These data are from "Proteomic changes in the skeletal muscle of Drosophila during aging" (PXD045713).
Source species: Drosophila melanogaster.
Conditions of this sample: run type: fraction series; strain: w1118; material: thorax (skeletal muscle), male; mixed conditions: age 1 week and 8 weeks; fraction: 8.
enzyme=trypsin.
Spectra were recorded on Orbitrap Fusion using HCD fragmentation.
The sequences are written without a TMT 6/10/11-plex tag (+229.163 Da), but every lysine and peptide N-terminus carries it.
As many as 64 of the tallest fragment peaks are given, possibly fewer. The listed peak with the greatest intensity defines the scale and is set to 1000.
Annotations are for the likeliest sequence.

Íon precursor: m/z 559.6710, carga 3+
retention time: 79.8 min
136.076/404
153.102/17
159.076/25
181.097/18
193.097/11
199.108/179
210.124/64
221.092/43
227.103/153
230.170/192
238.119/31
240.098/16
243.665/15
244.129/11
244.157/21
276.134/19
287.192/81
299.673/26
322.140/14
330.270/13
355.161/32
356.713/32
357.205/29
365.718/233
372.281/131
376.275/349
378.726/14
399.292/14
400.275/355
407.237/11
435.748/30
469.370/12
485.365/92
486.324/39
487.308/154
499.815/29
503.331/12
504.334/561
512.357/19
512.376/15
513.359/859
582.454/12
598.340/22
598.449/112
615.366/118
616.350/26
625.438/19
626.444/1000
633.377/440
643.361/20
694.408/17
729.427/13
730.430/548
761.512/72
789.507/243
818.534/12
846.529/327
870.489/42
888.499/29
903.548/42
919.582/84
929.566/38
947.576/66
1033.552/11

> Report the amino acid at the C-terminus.
K = lysine.

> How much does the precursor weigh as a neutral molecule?
1675.991 Da, which is the difference m/z − 1.00728 multiplied by 3.

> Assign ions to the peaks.
y1 at 376.275, y2 at 504.334, y3 at 633.377, y4 at 730.430, y4 2+ at 365.718, y6 at 888.499, b1 at 287.192, b2 at 400.275, b3 at 513.359, b4 at 626.444, b5 at 789.507, b6 at 846.529, b7 at 947.576, y2-H2O at 486.324, y2-NH3 at 487.308, y2-NH3 2+ at 244.157, y3-H2O at 615.366, y3-NH3 at 616.350, y4-H2O 2+ at 356.713, y4-NH3 2+ at 357.205, y5-H2O 2+ at 407.237, y6-H2O at 870.489, y6-H2O 2+ at 435.748, y7-H2O at 1033.552, b7-H2O at 929.566, a2 at 372.281, a3 at 485.365, a4 at 598.449, a5 at 761.512, a6 at 818.534, a7 at 919.582, int. GT at 159.076, int. TP-H2O at 181.097, int. YG-CO at 193.097, int. TP at 199.108, int. YG at 221.092, int. PE at 227.103, int. YGT at 322.140, int. PEQ at 355.161, Y immonium at 136.076, tag ion at 230.170

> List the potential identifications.
* GILLYGTPEQK [0.99]

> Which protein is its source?
Very long-chain specific acyl-CoA dehydrogenase, mitochondrial (CG7461-RB, C9QPI7), residues 178 to 188; the same sequence is also encoded elsewhere (other genes: 1).

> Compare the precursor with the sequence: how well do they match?
Computed m/z 559.6711, giving -0.2 ppm error.

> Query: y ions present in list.
y1, y2, y3, y4 and y6.

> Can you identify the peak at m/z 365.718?
The signal at m/z 365.718 is annotated y4 2+: the last 4 residues (PEQK), charge 2+.